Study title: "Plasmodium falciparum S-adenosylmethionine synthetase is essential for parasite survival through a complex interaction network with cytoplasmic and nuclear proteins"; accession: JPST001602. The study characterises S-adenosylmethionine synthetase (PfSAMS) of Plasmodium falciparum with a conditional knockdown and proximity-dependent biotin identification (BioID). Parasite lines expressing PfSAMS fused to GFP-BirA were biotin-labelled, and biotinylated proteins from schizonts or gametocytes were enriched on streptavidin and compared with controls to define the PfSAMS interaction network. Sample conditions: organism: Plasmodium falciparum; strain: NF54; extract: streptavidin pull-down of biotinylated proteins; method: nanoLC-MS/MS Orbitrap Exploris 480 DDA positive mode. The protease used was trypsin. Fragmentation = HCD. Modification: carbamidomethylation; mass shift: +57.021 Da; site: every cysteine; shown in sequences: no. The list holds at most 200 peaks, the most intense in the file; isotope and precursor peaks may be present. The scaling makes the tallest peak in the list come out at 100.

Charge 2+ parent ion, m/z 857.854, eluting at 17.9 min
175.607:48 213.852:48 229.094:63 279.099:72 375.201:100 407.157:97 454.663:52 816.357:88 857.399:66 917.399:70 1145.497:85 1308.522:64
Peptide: YDQYNNTYDYNNK (firm)
Modified residues: none
Monoisotopic mass: 1713.6907 Da
Share of listed intensity explained: 67%
Bonds covered: 6 of 12
Neutral mass: 1713.693 Da
Interpreted peaks:
229.094,internal NN
279.099,b2+
375.201,y3+
407.157,b3+
816.357,y6+
917.399,y7+
1145.497,y9+